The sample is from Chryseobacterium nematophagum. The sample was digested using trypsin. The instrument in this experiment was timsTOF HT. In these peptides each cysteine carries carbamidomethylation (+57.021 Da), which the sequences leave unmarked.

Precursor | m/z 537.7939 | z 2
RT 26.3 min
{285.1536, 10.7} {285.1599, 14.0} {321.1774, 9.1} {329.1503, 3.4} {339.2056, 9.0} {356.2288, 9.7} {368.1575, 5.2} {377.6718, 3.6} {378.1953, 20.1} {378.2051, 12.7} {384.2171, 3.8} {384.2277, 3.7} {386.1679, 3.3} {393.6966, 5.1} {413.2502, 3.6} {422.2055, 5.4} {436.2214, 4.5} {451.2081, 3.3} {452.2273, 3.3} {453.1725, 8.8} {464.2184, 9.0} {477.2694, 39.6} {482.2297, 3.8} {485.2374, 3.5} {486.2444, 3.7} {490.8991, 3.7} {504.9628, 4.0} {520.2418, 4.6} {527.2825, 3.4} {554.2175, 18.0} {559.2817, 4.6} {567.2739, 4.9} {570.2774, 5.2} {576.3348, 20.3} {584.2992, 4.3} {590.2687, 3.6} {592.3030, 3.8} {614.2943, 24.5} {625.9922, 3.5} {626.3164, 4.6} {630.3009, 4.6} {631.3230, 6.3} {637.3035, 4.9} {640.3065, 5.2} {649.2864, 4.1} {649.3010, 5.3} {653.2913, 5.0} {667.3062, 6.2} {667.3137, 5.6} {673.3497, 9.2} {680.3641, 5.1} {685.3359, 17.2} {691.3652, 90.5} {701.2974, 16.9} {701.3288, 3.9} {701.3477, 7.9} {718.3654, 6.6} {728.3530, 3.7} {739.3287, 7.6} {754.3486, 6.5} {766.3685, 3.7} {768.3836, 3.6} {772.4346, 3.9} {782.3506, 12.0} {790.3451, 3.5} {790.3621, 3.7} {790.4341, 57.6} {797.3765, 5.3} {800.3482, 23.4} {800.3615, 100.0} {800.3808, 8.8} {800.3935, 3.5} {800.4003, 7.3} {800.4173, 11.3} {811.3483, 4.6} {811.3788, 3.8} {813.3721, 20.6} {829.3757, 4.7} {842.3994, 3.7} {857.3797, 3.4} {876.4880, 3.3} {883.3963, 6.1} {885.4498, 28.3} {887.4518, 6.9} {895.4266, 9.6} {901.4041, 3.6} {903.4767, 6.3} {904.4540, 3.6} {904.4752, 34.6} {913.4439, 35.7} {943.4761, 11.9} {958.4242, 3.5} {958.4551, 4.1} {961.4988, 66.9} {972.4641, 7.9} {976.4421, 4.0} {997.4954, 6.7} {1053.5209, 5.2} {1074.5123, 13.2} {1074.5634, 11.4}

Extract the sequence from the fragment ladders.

The precursor appears at m/z 537.7939 with charge 2+; its neutral mass is 1073.573 Da.

The y series goes from the C-terminus, and its starting value is water plus a proton (19.018):
y 321.1774: +302.1596 = a stretch of undetermined residues
y 378.1953: +57.0179 = G
y 477.2694: +99.0741 = V
y 576.3348: +99.0654 = V
y 691.3652: +115.0304 = D
y 790.4341: +99.0689 = V
y 904.4752: +114.0411 = N
y 961.4988: +57.0236 = G
From the last y ion to the whole peptide (MH+): 113.08 = L/I

b ions, from the N-terminus, starting at a proton (1.007):
b 285.1536: +284.1463 = perhaps F + H, or Q + R (order unknown)
b 384.2277: +99.0741 = V

So far the sequence reads LGNVDVVG[gap 302.1596], with masses in place of the unread parts. L is written for L/I.

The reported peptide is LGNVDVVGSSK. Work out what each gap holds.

SSK accounts for the 302.1596 gap (calc. 302.159).
Peptide mass: 1073.572 Da (calculated).

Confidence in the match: secure, 99%
Ion assignments:
ion	m/z
y3	321.1774
y4	378.1953
y5	477.2694
y6	576.3348
y7	691.3652
y8	790.4341
y9	904.4752
y10	961.4988
b3	285.1536
b4	384.2277
y7-H2O	673.3497
y9-NH3	887.4518
y10-H2O	943.4761
b5-NH3	482.2297
b7-NH3	680.3641
a4	356.2288
internal-GNVD	386.1679